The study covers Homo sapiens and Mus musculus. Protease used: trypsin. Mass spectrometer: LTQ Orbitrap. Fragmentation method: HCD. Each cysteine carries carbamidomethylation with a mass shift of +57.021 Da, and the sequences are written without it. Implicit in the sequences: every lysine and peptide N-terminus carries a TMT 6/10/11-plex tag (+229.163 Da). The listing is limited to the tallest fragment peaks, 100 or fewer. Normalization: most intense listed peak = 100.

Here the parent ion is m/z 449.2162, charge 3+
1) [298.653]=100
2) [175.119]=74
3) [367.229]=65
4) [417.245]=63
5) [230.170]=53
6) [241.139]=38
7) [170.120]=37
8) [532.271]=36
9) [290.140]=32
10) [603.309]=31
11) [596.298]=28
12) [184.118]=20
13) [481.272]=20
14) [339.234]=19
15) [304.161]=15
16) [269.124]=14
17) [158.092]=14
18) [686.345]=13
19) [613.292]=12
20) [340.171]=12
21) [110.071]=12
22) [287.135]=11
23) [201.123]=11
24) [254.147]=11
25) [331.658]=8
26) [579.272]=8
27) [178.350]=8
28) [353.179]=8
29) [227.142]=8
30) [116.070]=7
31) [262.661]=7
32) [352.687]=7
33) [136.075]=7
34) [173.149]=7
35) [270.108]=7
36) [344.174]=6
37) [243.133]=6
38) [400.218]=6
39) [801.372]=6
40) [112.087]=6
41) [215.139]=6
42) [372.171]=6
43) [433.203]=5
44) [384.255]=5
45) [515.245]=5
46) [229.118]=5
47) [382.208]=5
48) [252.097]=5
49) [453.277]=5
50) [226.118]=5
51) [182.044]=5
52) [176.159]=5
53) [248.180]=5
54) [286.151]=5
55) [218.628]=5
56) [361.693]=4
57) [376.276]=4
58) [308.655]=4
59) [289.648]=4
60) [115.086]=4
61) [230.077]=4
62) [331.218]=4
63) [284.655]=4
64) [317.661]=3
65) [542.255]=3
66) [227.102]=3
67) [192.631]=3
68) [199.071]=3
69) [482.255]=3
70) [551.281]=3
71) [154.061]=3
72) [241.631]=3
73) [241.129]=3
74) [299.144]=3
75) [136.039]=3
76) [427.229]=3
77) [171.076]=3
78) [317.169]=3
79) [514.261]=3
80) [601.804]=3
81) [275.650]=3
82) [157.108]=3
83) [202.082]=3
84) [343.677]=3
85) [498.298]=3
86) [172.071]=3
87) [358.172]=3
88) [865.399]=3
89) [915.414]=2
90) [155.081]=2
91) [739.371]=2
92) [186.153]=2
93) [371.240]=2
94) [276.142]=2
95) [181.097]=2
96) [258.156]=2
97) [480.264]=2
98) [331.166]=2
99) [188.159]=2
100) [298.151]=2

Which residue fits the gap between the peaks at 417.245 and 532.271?
The gap equals 115.026 and corresponds to aspartate (D), which has a residue mass of 115.027.

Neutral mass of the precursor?
In daltons, 1344.627, from (m/z − 1.00728) × 3.

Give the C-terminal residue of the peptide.
R, that is, arginine.

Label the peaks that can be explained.
175.119: y1, 304.161: y2, 417.245: y3, 532.271: y4, 603.309: y5, 367.229: b1, 184.118: b1²⁺, 481.272: b2, 241.139: b2²⁺, 596.298: b3, 298.653: b3²⁺, 372.171: b4²⁺, 157.108: y1-H2O, 158.092: y1-NH3, 286.151: y2-H2O, 287.135: y2-NH3, 400.218: y3-NH3, 514.261: y4-H2O, 515.245: y4-NH3, 686.345: y6-CH4SO, 801.372: y7-CH4SO, 915.414: y8-CH4SO, 579.272: b3-NH3, 289.648: b3-H2O²⁺, 290.140: b3-NH3²⁺, 865.399: b6-CH4SO, 339.234: a1, 453.277: a2, 201.123: int(DL-CO), 202.082: int(ND-CO), 215.139: int(LE-CO), 229.118: int(DL), 230.077: int(ND), 243.133: int(LE), 110.071: imm(H), 112.087: imm(R-NH3), 230.170: cleaved tag

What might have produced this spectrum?
HNDM[Oxidation]ADLER 0.99

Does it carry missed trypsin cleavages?
None present.

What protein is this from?
Serine palmitoyltransferase 1 (SPTLC1, O15269, Homo sapiens), residues 211 to 219.

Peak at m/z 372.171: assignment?
m/z 372.171: b4²⁺, the first 4 residues (HNDM), charge 2+.

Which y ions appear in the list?
y1, y2, y3, y4 and y5.